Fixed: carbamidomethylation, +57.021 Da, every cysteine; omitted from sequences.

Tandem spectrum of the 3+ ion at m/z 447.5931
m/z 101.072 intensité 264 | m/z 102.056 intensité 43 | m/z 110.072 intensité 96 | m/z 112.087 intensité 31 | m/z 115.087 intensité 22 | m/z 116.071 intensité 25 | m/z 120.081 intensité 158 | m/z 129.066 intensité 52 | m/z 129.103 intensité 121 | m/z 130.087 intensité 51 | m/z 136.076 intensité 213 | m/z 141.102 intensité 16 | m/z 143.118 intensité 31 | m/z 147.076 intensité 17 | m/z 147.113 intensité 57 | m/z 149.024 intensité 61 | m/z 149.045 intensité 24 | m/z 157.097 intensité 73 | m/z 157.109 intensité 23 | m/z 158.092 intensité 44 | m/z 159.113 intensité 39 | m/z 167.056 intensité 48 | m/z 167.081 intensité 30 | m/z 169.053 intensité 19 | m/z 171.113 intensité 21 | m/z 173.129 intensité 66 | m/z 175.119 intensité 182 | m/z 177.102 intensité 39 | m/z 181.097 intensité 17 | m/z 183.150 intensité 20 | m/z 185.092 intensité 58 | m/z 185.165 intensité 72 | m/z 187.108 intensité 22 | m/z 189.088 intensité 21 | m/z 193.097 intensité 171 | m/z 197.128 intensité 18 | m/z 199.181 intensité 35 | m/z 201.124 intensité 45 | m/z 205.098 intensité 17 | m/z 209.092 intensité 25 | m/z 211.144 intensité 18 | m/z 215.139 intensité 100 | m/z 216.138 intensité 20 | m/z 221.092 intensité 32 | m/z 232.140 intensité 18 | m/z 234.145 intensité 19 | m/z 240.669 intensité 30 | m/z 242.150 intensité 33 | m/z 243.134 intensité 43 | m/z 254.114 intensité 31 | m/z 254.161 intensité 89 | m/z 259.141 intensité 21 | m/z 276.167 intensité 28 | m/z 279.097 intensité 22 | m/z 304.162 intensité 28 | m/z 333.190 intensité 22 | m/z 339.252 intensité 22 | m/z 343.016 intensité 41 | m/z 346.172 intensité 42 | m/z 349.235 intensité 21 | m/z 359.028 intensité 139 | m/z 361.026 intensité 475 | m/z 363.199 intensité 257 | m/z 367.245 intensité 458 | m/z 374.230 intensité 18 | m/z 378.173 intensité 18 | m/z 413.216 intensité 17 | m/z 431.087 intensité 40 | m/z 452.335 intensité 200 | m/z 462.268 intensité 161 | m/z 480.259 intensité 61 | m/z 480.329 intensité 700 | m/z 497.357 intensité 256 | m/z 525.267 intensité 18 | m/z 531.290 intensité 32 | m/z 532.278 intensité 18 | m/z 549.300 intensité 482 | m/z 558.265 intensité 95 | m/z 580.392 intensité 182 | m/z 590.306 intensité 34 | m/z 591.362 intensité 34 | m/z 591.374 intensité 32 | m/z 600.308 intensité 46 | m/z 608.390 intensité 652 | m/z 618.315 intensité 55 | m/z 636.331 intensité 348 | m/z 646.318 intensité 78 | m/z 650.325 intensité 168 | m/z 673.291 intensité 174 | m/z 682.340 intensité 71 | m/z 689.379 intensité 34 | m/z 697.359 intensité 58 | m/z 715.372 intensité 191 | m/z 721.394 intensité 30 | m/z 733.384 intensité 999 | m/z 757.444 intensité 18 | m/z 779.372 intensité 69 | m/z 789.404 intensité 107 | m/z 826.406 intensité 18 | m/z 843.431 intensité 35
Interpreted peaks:
y1 175.119
y2 276.167
y3 363.199
y4 462.268
y5 549.300
y6 636.331
y7 733.384
b2 254.161
b3 367.245
b4 480.329
b4(2+) 240.669
b5 608.390
y1-H2O 157.109
y1-NH3 158.092
y2-NH3 259.141
y3-NH3 346.172
y5-H2O 531.290
y5-NH3 532.278
y6-H2O 618.315
y7-H2O 715.372
y8-H2O 843.431
b3-H2O 349.235
b5-NH3 591.362
a3 339.252
a4 452.335
a5 580.392
internal-PS-CO 157.097
internal-SV-CO 159.113
internal-PS-H2O 167.081
internal-PL-CO 183.150
internal-PS 185.092
internal-SV 187.108
internal-ST 189.088
internal-PL 211.144
internal-LQ 242.150
imm Q 101.072
imm R-NH3 112.087
Peptide matches:
1. RPLLQPSSVSTR - very high, 99%
PTMs: none; Precursor error: +0.2 ppm; Share of listed intensity explained: 59%; Backbone bonds with an ion: 10 of 11; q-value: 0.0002; Source protein: non-specific serine/threonine protein kinase (25N14.205, Q586J4); Protein positions: 395-406; Stretches of unproven order: R1-P2

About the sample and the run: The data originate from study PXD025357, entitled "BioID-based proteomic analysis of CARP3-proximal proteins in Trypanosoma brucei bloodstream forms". This sample is of Trypanosoma brucei origin. The sample: material: cells; time: bloodstream form. Proteolysis was carried out with trypsin. For these measurements the instrument was Q Exactive. Charge deconvolution was applied to those fragments whose charge was readable.